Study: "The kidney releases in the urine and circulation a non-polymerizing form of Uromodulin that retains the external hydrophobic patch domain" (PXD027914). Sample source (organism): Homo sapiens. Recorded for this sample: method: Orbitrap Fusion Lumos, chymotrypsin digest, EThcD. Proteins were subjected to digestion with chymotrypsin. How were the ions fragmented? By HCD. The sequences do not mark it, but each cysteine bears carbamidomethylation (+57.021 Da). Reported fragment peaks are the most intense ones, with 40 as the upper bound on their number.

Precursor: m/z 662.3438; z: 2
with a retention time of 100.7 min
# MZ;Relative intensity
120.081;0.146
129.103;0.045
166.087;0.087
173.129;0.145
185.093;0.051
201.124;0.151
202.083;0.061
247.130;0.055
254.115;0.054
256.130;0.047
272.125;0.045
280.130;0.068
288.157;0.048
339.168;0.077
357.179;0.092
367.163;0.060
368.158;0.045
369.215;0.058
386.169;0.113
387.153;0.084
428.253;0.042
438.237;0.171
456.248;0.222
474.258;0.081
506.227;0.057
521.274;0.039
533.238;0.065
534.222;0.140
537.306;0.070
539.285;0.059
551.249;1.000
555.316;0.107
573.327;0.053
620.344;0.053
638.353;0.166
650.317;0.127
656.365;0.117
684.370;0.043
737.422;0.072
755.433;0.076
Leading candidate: SLSSVVTVPSSNF
Posterior probability: 0.99
Next best: none close
Modifications: none | Chemical formula: C58H94N14O21 | Calculated monoisotopic mass: 1322.6718 Da | From protein: Immunoglobulin heavy constant gamma 2 (IGHG2, P01859) | Taxon: Homo sapiens
Fragment annotation: 120.081 = Imm-F, 166.087 = y1+, 173.129 = a2+, 185.093 = PS internal, 201.124 = b2+, 202.083 = SN internal, 254.115 = PSS-H2O internal, 272.125 = PSS internal, 280.130 = y2+, 288.157 = b3+, 357.179 = b4-H2O+, 367.163 = y3+, 386.169 = PSSN internal, 456.248 = b5-H2O+, 474.258 = b5+, 533.238 = y5-H2O+, 534.222 = y5-NH3+, 551.249 = y5+, 555.316 = b6-H2O+, 573.327 = b6+, 650.317 = y6+, 656.365 = b7-H2O+, 755.433 = b8-H2O+